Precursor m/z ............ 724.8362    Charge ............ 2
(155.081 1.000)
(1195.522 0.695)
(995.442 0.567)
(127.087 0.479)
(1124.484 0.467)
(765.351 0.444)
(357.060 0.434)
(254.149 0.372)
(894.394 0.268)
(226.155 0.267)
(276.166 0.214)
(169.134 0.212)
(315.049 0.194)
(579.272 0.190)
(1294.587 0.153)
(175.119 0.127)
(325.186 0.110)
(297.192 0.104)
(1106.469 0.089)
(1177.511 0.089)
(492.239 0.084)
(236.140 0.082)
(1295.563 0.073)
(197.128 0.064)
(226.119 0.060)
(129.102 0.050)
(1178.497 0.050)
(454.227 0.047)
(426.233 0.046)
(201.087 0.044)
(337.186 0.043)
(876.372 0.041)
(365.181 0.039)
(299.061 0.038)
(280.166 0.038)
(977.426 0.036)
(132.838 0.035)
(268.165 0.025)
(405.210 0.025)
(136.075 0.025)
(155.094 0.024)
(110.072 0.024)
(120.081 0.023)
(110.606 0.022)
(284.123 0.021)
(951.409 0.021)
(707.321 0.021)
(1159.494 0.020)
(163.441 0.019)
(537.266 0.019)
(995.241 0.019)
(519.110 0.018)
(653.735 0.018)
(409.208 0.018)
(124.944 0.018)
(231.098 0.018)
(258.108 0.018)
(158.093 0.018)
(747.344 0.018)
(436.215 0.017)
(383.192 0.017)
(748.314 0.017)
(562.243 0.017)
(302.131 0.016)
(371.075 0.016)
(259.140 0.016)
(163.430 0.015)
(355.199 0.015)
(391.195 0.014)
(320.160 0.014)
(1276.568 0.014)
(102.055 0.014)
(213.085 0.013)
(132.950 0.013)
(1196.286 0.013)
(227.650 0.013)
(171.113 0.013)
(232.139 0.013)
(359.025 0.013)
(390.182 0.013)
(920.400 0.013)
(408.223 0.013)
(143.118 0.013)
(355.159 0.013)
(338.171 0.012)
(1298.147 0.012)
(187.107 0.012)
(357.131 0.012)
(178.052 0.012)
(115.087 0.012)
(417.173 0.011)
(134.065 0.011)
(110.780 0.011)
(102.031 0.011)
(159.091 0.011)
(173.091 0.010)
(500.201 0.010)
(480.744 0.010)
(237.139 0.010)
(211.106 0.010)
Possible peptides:
- GPVAETEWSSETR, 99%
Formula: C61H93N17O24
Precursor error: -0.1 ppm
Matched intensity: 79%
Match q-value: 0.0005
Residues the ladder does not order: G1-P2
Fragment annotation: 155.081 b2, 1195.522 y10, 995.442 y8, 127.087 a2, 1124.484 y9, 765.351 y6, 254.149 b3, 894.394 y7, 226.155 a3, 276.166 y2, 169.134 internal-PV-CO, 579.272 y5, 1294.587 y11, 175.119 y1, 325.186 b4, 297.192 a4, 1106.469 y9-H2O, 1177.511 y10-H2O, 492.239 y4, 236.140 b3-H2O, 197.128 internal-PV, 1178.497 y10-NH3, 454.227 b5, 426.233 a5, 201.087 internal-AE, 977.426 y8-H2O, 268.165 internal-PVA, 405.210 y3, 537.266 b6-H2O, 231.098 internal-ET, 158.093 y1-NH3, 747.344 y6-H2O, 436.215 b5-H2O, 562.243 y5-NH3, 259.140 y2-NH3, 1276.568 y11-H2O, 102.055 E immonium, 213.085 internal-ET-H2O, 171.113 internal-VA, 143.118 internal-VA-CO, 417.173 internal-TEW, 159.091 W immonium, 173.091 internal-AE-CO

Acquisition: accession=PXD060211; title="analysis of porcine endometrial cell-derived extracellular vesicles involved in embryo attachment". Taxonomy: Sus scrofa domesticus. Experimental condition: strain: primary endometrial cells; material: extracellular vesicles from cell culture medium; medium: DMEM without fetal bovine serum. Protease used: trypsin. Run on Q Exactive.